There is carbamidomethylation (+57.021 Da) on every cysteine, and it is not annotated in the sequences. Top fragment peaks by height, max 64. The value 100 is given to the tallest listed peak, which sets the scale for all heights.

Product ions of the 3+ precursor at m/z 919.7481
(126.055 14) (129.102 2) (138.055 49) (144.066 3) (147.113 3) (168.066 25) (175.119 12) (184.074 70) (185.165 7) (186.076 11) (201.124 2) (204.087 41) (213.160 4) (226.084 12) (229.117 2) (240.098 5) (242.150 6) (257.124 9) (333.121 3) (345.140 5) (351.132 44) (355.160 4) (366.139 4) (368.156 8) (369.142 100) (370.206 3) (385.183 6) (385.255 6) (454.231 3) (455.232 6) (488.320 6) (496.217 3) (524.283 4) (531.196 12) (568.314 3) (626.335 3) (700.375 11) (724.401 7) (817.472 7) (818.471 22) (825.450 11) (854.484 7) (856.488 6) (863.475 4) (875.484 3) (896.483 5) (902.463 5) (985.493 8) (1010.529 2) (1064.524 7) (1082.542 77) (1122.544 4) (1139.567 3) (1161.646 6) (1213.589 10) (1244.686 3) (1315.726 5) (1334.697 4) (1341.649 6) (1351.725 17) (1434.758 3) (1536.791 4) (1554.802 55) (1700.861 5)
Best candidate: LVEN(HexNAc3Hex4Fuc1)ATSLSYVR isolated at M+2
How sure: strong
PTMs: an N-glycan of composition HexNAc3Hex4Fuc1 on N4; Calculated mass: 2754.2217 Da; Matched intensity: 33%; Cleavages seen: 7 of 11; Organism: Spodoptera frugiperda; Neutral mass: 2756.222 Da (M+2 peak)
Assignments: 175.12 -> y1; 524.28 -> y4; 724.40 -> y6; 825.45 -> y7; 896.48 -> y8; 1010.53 -> y9; 1139.57 -> y10; 213.16 -> b2; 1122.54 -> y10-NH3; 185.17 -> a2; 138.06 -> HexNAc fragment; 144.07 -> HexNAc fragment; 168.07 -> HexNAc-2H2O; 186.08 -> HexNAc-H2O; 204.09 -> HexNAc; 366.14 -> HexHexNAc; 1351.73 -> Y0; 1554.80 -> Y1; 1700.86 -> Y1+Fuc

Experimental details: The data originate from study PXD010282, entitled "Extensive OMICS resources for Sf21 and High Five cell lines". The study covers Spodoptera frugiperda and Trichoplusia ni. Conditions of this sample: strain: Sf21; material: cells; extract: tryptic peptides, high pH reversed-phase prefractionated; method: MaxQuant Andromeda peak list, HCD FTMS. Protease for the digest: trypsin. Charge deconvolution was applied to those fragments whose charge was readable.